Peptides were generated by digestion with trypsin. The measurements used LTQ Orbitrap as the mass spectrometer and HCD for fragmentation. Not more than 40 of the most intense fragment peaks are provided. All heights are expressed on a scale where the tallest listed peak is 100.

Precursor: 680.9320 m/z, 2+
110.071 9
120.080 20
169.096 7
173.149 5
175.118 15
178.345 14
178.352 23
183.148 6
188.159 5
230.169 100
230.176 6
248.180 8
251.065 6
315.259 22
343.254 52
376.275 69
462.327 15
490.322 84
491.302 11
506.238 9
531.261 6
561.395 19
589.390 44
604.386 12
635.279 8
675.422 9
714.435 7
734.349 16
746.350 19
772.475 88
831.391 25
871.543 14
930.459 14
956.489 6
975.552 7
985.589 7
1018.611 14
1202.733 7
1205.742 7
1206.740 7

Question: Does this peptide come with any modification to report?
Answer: Yes. Modification(s): a TMT 6/10/11-plex tag on the N-terminus and a TMT 6/10/11-plex tag on K8.

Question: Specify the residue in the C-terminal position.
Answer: K, that is, lysine.

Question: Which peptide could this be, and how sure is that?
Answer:
1. [+229.1629]-LFVPALDK[+229.1629], probability 99%

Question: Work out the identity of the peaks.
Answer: imm(F) 120.080; int PA 169.096; cleaved tag 230.169; a1 315.259; b1 343.254; y1 376.275; a2 462.327; b2 490.322; y2 491.302; a3 561.395; b3 589.390; y3 604.386; y4 675.422; y5 772.475; y6 871.543; b7 985.589; y7 1018.611

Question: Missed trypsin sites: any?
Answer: No missed cleavages.

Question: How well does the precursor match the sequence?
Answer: Using the theoretical m/z of 680.9339, one obtains an error of -2.7 ppm.